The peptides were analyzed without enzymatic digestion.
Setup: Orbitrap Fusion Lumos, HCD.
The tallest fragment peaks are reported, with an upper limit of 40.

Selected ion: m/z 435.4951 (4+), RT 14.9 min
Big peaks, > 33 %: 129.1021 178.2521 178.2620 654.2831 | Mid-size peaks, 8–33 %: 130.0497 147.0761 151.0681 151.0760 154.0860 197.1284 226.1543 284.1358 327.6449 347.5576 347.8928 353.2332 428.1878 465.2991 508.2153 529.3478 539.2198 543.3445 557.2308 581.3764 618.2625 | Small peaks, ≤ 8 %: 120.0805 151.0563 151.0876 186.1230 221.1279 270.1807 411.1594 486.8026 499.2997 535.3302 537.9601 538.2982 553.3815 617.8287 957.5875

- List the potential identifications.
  {"KTFKPKKNIPEGSHQ": "confident, 99%"}

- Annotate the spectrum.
  * 120.0805 = immonium F
* 130.0497 = y_1-NH3
* 147.0761 = y_1
* 284.1358 = y_2
* 327.6449 = y_6(2+)
* 411.1594 = y_4-NH3
* 428.1878 = y_4
* 486.8026 = b_8(2+)
* 508.2153 = PEGSH internal
* 539.2198 = y_5-H2O
* 543.3445 = b_9(2+)
* 557.2308 = y_5
* 581.3764 = PKKNI internal
* 617.8287 = y_11(2+)
* 654.2831 = y_6

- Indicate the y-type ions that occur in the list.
  y1, y2, y4, y5, y6 and y11.

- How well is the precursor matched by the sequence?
  The theoretical m/z is 435.4954, which gives an error of -0.8 ppm.